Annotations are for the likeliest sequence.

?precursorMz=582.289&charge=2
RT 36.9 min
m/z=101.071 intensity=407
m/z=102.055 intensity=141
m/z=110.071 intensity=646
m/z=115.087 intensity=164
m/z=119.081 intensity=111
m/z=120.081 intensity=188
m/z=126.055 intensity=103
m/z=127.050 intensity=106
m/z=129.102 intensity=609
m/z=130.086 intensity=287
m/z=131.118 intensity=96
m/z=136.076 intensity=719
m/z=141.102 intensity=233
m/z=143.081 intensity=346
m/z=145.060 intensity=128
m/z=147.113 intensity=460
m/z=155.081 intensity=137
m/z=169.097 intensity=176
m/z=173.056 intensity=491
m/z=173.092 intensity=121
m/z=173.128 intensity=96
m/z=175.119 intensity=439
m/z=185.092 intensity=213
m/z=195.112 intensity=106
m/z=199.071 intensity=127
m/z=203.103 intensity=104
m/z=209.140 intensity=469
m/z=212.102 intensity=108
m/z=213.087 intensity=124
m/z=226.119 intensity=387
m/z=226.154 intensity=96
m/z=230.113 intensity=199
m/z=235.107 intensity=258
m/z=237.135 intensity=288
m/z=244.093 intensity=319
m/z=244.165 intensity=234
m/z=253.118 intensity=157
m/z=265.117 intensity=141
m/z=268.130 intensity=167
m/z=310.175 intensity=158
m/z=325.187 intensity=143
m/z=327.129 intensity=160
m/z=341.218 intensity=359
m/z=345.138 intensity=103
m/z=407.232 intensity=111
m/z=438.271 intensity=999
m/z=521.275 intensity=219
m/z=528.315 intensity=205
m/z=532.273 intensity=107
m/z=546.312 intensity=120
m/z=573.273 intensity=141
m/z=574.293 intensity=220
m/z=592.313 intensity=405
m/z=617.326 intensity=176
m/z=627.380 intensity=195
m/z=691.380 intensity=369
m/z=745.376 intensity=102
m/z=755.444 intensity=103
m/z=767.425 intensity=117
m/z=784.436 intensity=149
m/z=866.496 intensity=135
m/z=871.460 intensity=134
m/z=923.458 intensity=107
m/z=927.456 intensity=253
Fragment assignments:
m/z 129.10: y1-H2O
m/z 173.06: b2
m/z 147.11: y1
m/z 101.07: immonium Q
m/z 592.31: y5
m/z 691.38: y6
m/z 244.09: b3
m/z 130.09: y1-NH3
m/z 521.28: y4
m/z 528.32: y5-CH4SO
m/z 230.11: internal-GAT
m/z 627.38: y6-CH4SO
m/z 327.13: b4-H2O
m/z 145.06: a2
m/z 407.23: y3
m/z 212.10: internal-GAT-H2O
m/z 755.44: y7-CH4SO
m/z 345.14: b4
Top candidate: DGATQVANM(ox)IK - almost certain
Modifications: oxidation on M9; Elemental formula: C47H82N14O18S; Theoretical neutral mass: 1162.5652 Da; Explained intensity: 33%; Bond coverage: 8 of 10; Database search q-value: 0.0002

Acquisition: The material is from Drosophila melanogaster. Protein digestion was performed with trypsin. Spectra from Q Exactive, fragmentation method HCD.